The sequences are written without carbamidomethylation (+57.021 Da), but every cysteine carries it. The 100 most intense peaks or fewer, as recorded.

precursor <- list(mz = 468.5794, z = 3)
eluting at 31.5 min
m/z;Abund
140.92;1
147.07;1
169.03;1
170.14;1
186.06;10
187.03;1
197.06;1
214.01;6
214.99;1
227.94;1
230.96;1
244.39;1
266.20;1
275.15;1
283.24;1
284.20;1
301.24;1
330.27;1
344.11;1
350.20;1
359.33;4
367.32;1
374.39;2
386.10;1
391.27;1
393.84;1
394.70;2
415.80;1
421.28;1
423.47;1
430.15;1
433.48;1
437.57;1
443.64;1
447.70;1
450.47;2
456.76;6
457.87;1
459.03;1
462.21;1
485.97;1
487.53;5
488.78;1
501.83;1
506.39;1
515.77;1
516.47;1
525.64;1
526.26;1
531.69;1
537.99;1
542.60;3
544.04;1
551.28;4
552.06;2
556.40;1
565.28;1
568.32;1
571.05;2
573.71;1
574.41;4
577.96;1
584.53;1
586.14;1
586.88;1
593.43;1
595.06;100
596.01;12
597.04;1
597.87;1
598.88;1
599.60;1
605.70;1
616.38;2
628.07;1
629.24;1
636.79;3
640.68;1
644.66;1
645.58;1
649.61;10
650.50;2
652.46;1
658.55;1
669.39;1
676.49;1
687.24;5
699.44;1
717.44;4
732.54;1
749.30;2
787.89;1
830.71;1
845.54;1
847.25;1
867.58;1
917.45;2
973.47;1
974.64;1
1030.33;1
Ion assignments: y3 at 374.39 | y4 at 487.53 | y5 at 616.38 | y6 at 717.44 | y6^2 at 359.33 | b5 at 574.41 | b6 at 687.24 | y11-18^2 at 636.79 | b8-18^2 at 450.47
Call: ISDEEITEIVQK, 90%
Theoretical neutral mass: 1402.7191 Da | Precursor error: -2.0 ppm | Intensity explained: 13% | Cleavages seen: 5 of 11 | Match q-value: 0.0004 | From protein: S-adenosylmethionine synthase (metK, A0A136WBY3) | Position in protein: 330-341 | Organism: Anaerotignum neopropionicum | Neutral mass: 1402.716 Da | Stretches of unproven order: I1-E5, V10-K12

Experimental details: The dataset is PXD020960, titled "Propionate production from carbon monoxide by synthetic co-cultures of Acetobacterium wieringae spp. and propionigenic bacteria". The study's record names Acetobacterium wieringae and Anaerotignum neopropionicum DSM 3847. Sample details: strain: Acetobacterium wieringae strain JM + Anaerotignum neopropionicum DSM 3847; material: cell pellet; treatment: carbon monoxide with 20 mM acetate; medium: basal medium with 1 mM formate, 0.1 g/L yeast extract, 20 mM acetate, CO/N2/CO2 (50:30:20) headspace; time: day 15; extract: SDS lysate, in-gel trypsin digest; fraction: gel slice 2. Protease: trypsin. Spectra were acquired by CID fragmentation; the instrument was LTQ Orbitrap. Fragment masses are of low resolution, good to about 0.5 m/z.